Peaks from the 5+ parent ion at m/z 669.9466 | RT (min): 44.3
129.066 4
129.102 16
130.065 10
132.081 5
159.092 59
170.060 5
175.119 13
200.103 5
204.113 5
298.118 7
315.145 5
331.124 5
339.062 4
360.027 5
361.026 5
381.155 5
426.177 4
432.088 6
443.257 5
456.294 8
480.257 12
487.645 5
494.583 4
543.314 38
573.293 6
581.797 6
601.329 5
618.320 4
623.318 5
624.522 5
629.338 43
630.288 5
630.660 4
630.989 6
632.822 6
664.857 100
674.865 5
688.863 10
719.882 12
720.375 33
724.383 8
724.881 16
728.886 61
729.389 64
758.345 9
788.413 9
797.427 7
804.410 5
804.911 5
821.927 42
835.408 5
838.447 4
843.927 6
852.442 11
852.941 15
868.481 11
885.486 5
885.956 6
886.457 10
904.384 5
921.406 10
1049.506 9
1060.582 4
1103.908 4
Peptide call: TGDKNNQYKITLAQQWQAGDSIWSRPAIR
Match probability: 99%
Elemental formula: C147H229N45O45
Error: -1.4 ppm
Cleavages seen: 16 of 28
Precursor neutral mass: 3344.697 Da
Stretches of unproven order: T1-N6, T11-L12, G19-D20, S21-I22, W23-R25, P26-I28
Annotation: 664.857 y12++; 729.389 y13++ isotope; 728.886 y13++; 159.092 immonium W; 629.338 y11++; 821.927 y14++; 543.314 y9++; 720.375 y13-NH3++; 852.941 b15++ isotope; 175.119 y1; 719.882 y13-H2O++; 852.442 b15++; 868.481 y7-NH3; 886.457 y15++ isotope; 688.863 b12++; 921.406 b8; 788.413 b14++; 758.345 b7; 1049.506 b9; 456.294 y4; 724.383 b13++; 885.956 y15++; 581.797 b10++; 843.927 b15-NH3++; 630.989 b16+++ isotope; 331.124 int AGDS; 443.257 y7++; 623.318 b11-H2O++; 200.103 int AQ; 630.288 b6; 904.384 b8-NH3; 315.145 int QW; 630.660 b16+++; 129.066 int AG

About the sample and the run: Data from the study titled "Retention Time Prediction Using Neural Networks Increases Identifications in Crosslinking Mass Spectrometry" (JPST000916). The biological material was derived from Escherichia coli. Sample conditions: material: Fanconi anaemia monoubiquitin ligase complex; extract: SCX fractionation; fraction: SCX 25 to 28. Proteins were cut into peptides with trypsin. Instrument | Q Exactive.